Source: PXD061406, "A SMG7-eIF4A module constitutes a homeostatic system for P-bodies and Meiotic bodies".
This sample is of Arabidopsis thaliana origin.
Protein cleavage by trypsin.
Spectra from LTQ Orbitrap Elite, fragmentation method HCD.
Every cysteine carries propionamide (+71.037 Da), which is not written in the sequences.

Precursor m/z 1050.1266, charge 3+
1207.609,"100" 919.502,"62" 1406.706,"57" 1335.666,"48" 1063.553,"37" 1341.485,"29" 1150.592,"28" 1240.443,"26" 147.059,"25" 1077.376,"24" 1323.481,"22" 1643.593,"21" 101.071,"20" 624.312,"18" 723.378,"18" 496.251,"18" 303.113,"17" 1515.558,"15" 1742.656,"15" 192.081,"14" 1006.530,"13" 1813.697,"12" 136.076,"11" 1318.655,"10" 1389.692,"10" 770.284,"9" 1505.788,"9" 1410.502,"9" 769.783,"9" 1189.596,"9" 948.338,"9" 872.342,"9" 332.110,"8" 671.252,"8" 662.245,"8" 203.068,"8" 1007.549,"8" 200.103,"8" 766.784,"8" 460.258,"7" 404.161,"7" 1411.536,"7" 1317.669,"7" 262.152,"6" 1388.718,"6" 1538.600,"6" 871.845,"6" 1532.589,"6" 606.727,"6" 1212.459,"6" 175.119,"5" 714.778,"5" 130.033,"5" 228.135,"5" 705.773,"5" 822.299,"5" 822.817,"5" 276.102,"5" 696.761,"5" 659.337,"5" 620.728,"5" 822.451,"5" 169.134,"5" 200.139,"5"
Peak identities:
175.12  y1
262.15  y2
496.25  y4
624.31  y5
723.38  y6
822.45  y7
919.50  y8
460.26  y8++
1006.53  y9
1063.55  y10
1150.59  y11
1207.61  y12
1335.67  y13
1406.71  y14
1505.79  y15
203.07  b2
332.11  b3
948.34  b8
1077.38  b9
1240.44  b10
620.73  b10++
1341.49  b11
671.25  b11++
1515.56  b12
1643.59  b13
822.30  b13++
1742.66  b14
871.85  b14++
1813.70  b15
1189.60  y12-H2O
1317.67  y13-H2O
1318.66  y13-NH3
659.34  y13-H2O++
1389.69  y14-NH3
1323.48  b11-H2O
662.25  b11-H2O++
200.10  int AQ
200.14  int QV-CO
228.14  int QV
276.10  int TC
303.11  int CQ
404.16  int TCQ
101.07  Q immonium
136.08  Y immonium
872.34  b14++ M+1
Peptide: SDEYNSHDEYTCQVAQGSGSPVVQSFSR
Confidence: 99%
Monoisotopic mass: 3147.3476 Da
Intensity explained: 84%
Bond coverage: 21 of 27
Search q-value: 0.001